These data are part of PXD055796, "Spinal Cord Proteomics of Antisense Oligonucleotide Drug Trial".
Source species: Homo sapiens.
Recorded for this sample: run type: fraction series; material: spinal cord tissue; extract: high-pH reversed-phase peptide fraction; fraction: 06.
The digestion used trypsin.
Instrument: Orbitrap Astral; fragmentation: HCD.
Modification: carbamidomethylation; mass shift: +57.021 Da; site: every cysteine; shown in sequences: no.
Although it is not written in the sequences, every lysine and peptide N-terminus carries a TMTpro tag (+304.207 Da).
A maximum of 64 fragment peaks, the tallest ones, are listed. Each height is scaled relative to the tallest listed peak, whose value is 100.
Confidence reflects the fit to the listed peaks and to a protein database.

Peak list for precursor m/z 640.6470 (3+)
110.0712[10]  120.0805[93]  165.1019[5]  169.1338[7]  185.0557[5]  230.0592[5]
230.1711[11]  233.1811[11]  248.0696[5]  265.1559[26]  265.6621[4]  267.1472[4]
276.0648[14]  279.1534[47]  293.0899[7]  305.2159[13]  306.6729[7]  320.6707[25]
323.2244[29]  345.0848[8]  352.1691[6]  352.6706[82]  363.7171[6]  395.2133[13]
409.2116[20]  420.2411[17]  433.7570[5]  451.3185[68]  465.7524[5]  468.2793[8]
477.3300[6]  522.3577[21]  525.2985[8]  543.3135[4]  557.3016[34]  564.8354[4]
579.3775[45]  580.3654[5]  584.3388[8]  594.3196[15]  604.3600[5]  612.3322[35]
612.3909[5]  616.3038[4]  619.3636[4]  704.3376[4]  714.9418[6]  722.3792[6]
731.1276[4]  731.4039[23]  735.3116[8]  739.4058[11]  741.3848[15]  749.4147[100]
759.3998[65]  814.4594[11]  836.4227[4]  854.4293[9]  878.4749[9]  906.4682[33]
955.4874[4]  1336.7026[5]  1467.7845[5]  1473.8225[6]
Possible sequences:
* YGSFFCDCGAK | almost certain, 99%
Calculated monoisotopic mass: 1918.9203 Da
Intensity explained: 46%
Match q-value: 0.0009
Organism: Homo sapiens
Precursor neutral mass: 1918.919 Da
Stretches of unproven order: none
Assignments: imm. F (120.08), int. CD-CO (248.07), int. CD (276.06), whole tag (305.22), y1 (451.32), b1 (468.28), y2 (522.36), b2 (525.30), y3 (579.38), a3 (584.34), b3-H2O (594.32), b3 (612.33), y4-NH3 (722.38), a4 (731.40), y4 (739.41), b4-H2O (741.38), b4 (759.40), y5-H2O (836.42), y5 (854.43), a5 (878.47), b5 (906.47)